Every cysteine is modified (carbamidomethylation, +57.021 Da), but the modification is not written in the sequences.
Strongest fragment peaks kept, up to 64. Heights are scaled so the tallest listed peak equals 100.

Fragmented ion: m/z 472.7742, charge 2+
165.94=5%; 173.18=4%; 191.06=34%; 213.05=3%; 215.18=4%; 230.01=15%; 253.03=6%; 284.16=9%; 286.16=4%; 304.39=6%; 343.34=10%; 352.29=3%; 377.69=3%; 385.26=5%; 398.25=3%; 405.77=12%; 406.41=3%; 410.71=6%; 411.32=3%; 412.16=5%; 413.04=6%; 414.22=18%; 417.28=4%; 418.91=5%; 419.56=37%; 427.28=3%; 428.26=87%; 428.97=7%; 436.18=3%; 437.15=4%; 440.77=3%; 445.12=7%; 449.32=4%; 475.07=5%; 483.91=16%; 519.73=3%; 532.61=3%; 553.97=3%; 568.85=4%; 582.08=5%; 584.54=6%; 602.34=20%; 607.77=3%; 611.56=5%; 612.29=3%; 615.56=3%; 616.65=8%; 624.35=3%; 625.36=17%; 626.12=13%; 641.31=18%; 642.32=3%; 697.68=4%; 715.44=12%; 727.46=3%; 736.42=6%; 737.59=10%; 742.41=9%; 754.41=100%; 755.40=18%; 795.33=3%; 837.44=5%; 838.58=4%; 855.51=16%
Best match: DNLKGLITA (high)
Bonds covered: 6 of 8 | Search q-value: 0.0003 | From protein: Large ribosomal subunit protein eL27A (rpl2701, O14388) | Location: 90-98 | Protein's organism: Schizosaccharomyces pombe | Neutral mass: 943.534 Da
Identified fragments: 191.06 [y2]; 213.05 [b2-17]; 230.01 [b2]; 286.16 [y3-18]; 417.28 [y4]; 428.26 [b8^2]; 602.34 [y6]; 624.35 [b6-17]; 641.31 [b6]; 642.32 [b6+i]; 715.44 [y7]; 736.42 [b7-18]; 754.41 [b7]; 755.40 [b7+i]; 837.44 [b8-18]; 855.51 [b8]

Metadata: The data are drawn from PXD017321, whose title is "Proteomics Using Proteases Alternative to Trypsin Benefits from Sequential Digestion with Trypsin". Sample: Schizosaccharomyces pombe OY26. Experimental condition: strain: oy26; material: whole cell lysate; extract: in-gel digest with AspN. The proteins had been digested by Asp-N. Data were collected with CID fragmentation on LTQ Orbitrap Elite. MS2 resolution: low (0.5 m/z tolerance).